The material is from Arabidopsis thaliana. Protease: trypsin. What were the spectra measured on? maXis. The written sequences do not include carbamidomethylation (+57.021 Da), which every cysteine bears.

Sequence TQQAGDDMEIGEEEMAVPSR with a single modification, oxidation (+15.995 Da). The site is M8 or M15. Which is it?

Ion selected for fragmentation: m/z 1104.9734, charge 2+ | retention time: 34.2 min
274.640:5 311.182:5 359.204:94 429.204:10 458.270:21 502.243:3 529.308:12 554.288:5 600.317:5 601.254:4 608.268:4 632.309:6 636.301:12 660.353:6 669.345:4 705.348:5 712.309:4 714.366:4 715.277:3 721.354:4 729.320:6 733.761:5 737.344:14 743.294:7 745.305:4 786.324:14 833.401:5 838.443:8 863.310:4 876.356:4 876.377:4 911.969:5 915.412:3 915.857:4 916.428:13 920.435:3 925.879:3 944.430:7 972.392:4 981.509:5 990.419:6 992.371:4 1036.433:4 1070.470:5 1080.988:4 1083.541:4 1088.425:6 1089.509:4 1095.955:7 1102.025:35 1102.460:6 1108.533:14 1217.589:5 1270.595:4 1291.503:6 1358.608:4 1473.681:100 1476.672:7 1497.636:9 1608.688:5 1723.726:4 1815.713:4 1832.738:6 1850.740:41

The site of modification is M8; the peptide is TQQAGDDM[+15.9949]EIGEEEMAVPSR. The modification must be on M8, not on M15, to fit y6 at 660.353, y11 at 1217.589 and b12 at 1291.503.

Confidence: secure
Assignments: 359.204 [y3], 429.204 [b4], 458.270 [y4], 529.308 [y5], 601.254 [b6], 660.353 [y6], 863.310 [b8], 990.419 [y18++], 992.371 [b9], 1088.425 [b10-NH3], 1095.955 [precursor-H2O++], 1217.589 [y11], 1291.503 [b12], 1608.688 [y14], 1723.726 [y15], 1832.738 [b17-H2O], 1850.740 [b17]